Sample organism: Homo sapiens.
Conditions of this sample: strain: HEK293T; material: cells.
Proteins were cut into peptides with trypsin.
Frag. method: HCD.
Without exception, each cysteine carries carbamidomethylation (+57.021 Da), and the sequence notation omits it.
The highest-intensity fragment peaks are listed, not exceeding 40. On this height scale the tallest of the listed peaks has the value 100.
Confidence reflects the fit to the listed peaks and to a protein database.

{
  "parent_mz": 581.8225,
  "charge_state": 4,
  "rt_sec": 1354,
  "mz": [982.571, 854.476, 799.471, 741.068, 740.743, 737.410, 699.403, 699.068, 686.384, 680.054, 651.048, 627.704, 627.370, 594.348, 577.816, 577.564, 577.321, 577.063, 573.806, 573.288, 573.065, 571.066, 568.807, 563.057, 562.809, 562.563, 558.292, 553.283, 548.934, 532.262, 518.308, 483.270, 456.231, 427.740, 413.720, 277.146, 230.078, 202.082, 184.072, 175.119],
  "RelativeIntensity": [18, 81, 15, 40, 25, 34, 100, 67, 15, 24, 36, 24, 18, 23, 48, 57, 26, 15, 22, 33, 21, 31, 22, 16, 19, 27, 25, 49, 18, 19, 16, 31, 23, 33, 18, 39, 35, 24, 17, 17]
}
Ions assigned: y5 at 558.292, y6 +K at 686.384, y8 +PA at 854.476, y8^2+ at 427.740, y9 +K at 982.571, y16^3+ at 594.348, y17^3+ +V at 627.370, y18^3+ +A at 651.048, y19^3+ +S at 680.054, y20^3+ +G at 699.068, y21^3+ +D at 737.410, b2 +ND at 230.078, y9-NH3^2+ at 483.270, a2 at 202.082, p-H2O^4+ at 577.321, p-NH3^4+ at 577.564, p-NH3^4+ isotope at 577.816, y17^3+ isotope at 627.704, y20^3+ isotope at 699.403
Ranking:
1. NDGSAVSKKENIVKPAKGPQEK, 0.90
Mass error: +4.9 ppm | Species: Homo sapiens | Neutral mass: 2323.261 Da | Order not shown by the fragments: S7-V13, P15-A16, G18-K22